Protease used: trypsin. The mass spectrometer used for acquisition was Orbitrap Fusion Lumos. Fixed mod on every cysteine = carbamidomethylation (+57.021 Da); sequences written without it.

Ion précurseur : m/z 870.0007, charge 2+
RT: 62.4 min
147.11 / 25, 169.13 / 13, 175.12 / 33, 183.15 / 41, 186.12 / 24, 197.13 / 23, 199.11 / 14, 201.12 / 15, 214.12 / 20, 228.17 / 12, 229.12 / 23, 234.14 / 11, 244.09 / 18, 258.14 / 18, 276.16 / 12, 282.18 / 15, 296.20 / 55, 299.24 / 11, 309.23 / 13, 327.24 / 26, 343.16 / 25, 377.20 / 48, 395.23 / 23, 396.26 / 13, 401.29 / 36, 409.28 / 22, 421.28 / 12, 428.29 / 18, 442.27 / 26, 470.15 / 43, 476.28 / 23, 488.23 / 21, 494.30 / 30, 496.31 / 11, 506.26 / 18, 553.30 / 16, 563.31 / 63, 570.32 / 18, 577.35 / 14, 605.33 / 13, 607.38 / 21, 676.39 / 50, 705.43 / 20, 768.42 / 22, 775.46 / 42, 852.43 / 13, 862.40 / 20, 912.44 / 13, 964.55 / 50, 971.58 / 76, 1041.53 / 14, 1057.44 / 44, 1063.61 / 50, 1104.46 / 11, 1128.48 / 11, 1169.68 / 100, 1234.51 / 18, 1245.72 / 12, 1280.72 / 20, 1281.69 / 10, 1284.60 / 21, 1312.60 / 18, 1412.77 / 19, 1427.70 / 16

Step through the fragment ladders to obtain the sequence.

For precursor m/z 870.0007 and charge 2+: neutral mass 1737.987 Da.

In the y series, reading runs from the C-terminus and begins at water plus a proton (19.018):
y1 147.11: +128.09 = K
y2 276.16: +129.05 = E
y3 377.20: +101.04 = T
y4 476.28: +99.08 = V
y5 563.31: +87.03 = S
y6 676.39: +113.08 = L/I
y7 775.46: +99.07 = V
y9 971.58: +196.12 = a gap, perhaps P + V
y11 1169.68: +198.10 = a gap, perhaps P + T
y13 1412.77: +243.09 = a gap, perhaps D + Q, or E + N, or G + W
Step from the final y ion to the whole peptide (MH+): 326.22 = residues left unassigned

b ions, from the N-terminus, starting at a proton (1.007):
b2 228.17: +227.16 = a gap, perhaps K + V
b3 327.24: +99.07 = V
b4 442.27: +115.03 = D
b5 570.32: +128.05 = Q
b7 768.42: +198.10 = a gap, perhaps P + T
b9 964.55: +196.13 = a gap, perhaps P + V
b10 1063.61: +99.06 = V

So far the sequence reads [227.16 Da]VDQ[198.10 Da][196.13 Da]VLSVTEK, with masses in place of the unread parts. L = Leu or Ile.

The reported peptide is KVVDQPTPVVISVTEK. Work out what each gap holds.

KV accounts for the 227.16 gap (calc. 227.163).
PT accounts for the 198.10 gap (calc. 198.100).
PV accounts for the 196.13 gap (calc. 196.121).
Peptide mass: 1737.988 Da (calculated).

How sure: 0.99
Assigned peaks:
147.11,y1
276.16,y2
377.20,y3
476.28,y4
563.31,y5
676.39,y6
775.46,y7
971.58,y9
1169.68,y11
1412.77,y13
228.17,b2
327.24,b3
442.27,b4
570.32,b5
768.42,b7
964.55,b9
1063.61,b10
258.14,y2-H2O
1280.72,y12-NH3
309.23,b3-H2O
553.30,b5-NH3
1245.72,b12-H2O
299.24,a3
169.13,int PV-CO
197.13,int PV
199.11,int PT
201.12,int IS
244.09,int DQ
296.20,int PVV
343.16,int VDQ
395.23,int PTPV
409.28,int PVVI
494.30,int PTPVV
496.31,int PVVIS
607.38,int PTPVVI